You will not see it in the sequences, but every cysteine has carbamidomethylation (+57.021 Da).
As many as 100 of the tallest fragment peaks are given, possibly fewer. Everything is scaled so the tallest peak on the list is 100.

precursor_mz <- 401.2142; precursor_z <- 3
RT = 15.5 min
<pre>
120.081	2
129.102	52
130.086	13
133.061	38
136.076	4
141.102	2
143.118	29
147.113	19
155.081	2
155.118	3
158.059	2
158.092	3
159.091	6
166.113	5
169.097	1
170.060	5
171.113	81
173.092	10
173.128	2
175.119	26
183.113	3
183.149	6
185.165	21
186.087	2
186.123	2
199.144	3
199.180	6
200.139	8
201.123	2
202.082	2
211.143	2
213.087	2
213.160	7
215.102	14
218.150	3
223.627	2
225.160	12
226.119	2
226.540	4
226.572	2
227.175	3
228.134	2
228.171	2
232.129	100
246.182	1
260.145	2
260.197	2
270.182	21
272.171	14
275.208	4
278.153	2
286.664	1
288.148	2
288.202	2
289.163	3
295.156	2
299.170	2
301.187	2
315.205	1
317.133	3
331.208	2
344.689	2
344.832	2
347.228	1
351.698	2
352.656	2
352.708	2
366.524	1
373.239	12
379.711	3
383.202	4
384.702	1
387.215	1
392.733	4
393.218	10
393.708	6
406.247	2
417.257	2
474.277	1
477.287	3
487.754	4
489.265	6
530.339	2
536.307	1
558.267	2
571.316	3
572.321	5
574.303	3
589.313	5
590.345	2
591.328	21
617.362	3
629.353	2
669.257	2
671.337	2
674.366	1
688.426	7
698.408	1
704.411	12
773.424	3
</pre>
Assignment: NISNNEIKNR
How sure: 90%
Competing matches: none
Modifications: none
Chemical formula: C48H84N18O18
Error: -0.3 ppm
Bonds covered: 6 of 9
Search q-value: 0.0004
Source protein: DNA polymerase III subunit gamma/tau (dnaX, H9UBJ8)
Location: 175-184
Precursor neutral mass: 1200.621 Da
Fragment matches: 175.119 [y1] | 289.163 [y2] | 417.257 [y3] | 530.339 [y4] | 773.424 [y6] | 387.215 [y6++] | 487.754 [y8++] | 228.134 [b2] | 158.092 [y1-NH3] | 200.139 [a2]

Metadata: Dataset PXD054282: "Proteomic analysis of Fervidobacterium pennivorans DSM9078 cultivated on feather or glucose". The sample was obtained from Fervidobacterium pennivorans DSM 9078. Sample conditions: strain: DSM 9078; genome: CP003260. Enzyme used for proteolysis: trypsin. The spectra were recorded on Orbitrap Exploris 480.